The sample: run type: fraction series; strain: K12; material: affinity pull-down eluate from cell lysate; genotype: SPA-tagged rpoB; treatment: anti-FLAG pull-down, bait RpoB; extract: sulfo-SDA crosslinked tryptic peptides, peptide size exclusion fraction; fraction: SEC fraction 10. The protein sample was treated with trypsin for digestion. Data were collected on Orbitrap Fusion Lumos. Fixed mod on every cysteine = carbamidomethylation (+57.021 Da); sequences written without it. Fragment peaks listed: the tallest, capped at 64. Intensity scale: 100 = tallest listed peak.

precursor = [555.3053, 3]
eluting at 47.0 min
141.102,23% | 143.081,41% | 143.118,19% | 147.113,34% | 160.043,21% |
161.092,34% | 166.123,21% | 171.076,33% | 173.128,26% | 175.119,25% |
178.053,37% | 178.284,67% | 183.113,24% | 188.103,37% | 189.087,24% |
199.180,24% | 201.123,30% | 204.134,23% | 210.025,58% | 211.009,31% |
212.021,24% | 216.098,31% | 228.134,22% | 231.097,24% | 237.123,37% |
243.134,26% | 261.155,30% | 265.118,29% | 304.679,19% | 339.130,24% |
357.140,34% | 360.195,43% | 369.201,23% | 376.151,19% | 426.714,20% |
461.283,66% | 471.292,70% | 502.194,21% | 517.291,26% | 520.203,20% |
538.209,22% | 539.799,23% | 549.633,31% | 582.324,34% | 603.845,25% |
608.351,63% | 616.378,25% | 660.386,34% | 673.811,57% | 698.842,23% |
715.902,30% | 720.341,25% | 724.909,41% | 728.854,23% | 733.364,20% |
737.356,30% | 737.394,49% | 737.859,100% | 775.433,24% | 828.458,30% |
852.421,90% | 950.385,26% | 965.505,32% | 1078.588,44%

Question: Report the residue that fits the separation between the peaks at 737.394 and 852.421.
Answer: Here the gap is 115.027, a match for aspartate (D) with its residue mass of 115.027.

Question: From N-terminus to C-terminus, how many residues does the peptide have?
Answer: Number of residues: 14.

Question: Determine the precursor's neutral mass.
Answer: Taking the proton mass 1.00728 off the m/z and then multiplying by 3 gives 1662.894 Da.

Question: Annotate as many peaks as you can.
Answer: y1+ at 147.113 | y4+ at 461.283 | y5+ at 608.351 | y5++ at 304.679 | y6+ at 737.394 | y6++ at 369.201 | y7+ at 852.421 | y7++ at 426.714 | y8+ at 965.505 | y9+ at 1078.588 | y9++ at 539.799 | y10++ at 603.845 | y11++ at 660.386 | y12++ at 724.909 | y13++ at 775.433 | y13+++ at 517.291 | b2+ at 216.098 | y6-H2O++ at 360.195 | y12-H2O++ at 715.902 | a2+ at 188.103 | p-NH3+++ at 549.633

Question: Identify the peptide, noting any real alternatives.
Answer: NTELKLIDEFGRTK
Assignment confidence: 0.99
Alternative assignments: none